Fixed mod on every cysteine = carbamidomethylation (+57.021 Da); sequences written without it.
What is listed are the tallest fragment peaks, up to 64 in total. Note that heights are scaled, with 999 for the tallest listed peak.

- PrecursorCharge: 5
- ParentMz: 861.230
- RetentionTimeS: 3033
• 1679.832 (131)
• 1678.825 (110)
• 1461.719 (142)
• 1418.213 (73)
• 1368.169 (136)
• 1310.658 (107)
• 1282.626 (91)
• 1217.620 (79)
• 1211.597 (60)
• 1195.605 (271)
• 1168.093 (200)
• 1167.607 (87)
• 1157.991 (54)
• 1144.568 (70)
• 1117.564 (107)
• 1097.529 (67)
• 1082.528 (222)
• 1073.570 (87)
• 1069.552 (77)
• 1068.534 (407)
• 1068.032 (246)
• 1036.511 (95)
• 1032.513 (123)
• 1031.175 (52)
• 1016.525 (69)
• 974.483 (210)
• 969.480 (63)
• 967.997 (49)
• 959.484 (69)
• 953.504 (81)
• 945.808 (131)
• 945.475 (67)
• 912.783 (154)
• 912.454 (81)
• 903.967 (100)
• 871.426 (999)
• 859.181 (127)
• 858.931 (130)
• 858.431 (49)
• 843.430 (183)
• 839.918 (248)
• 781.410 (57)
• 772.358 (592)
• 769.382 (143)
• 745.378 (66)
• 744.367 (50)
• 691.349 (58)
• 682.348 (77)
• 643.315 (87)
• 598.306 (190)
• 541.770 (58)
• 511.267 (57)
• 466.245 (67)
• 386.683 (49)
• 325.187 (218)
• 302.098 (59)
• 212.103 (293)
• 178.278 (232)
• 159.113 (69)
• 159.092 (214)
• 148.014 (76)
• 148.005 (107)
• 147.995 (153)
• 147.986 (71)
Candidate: REGQTAEVPNLWSVDGEVTVAEQKPGEIAEELASSYERK, 99%
Modifications: none
Bonds covered: 22 of 38
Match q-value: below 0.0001
Taxon: Homo sapiens
Residues whose order the peaks leave open: R1-A6, P9-N10, G16-E17, P25-I28, L32-A33, S35-K39
Interpreted peaks: {"immonium W": 159.092, "internal PN": 212.103, "internal DGE": 302.098, "internal PNL": 325.187, "b7++": 386.683, "internal PNLW": 511.267, "b10++": 541.770, "b11++": 598.306, "b6+": 643.315, "y5+": 682.348, "b12++": 691.349, "a7+": 744.367, "y20+++": 745.378, "y6+": 769.382, "b7+": 772.358, "y15++": 839.918, "a8+": 843.430, "b8+": 871.426, "y16++": 903.967, "y25+++": 912.454, "y25+++ isotope": 912.783, "y26+++": 945.475, "y26+++ isotope": 945.808, "y8+": 953.504, "y17-NH3++": 959.484, "y17++": 967.997, "y27+++": 974.483, "b29+++": 1031.175, "y18++": 1032.513, "y28+++": 1036.511, "y19++": 1068.032, "y19++ isotope": 1068.534, "b10+": 1082.528, "y20++": 1117.564, "y31+++": 1144.568, "a11+": 1167.607, "y21++": 1168.093, "b11+": 1195.605, "y10+": 1211.597, "y22++": 1217.620, "y11+": 1282.626, "y24++": 1310.658, "y25++": 1368.169, "y15+": 1678.825, "y15+ isotope": 1679.832}

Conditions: Species listed for the study: Homo sapiens and Mus musculus. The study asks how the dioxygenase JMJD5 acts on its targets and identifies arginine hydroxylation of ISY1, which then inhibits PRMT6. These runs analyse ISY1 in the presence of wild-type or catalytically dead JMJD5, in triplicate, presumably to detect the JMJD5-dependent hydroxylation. Sample details: genotype: JMJD5 wild type. Protease used: trypsin. The measurements used Orbitrap Fusion Lumos as the mass spectrometer and HCD for fragmentation.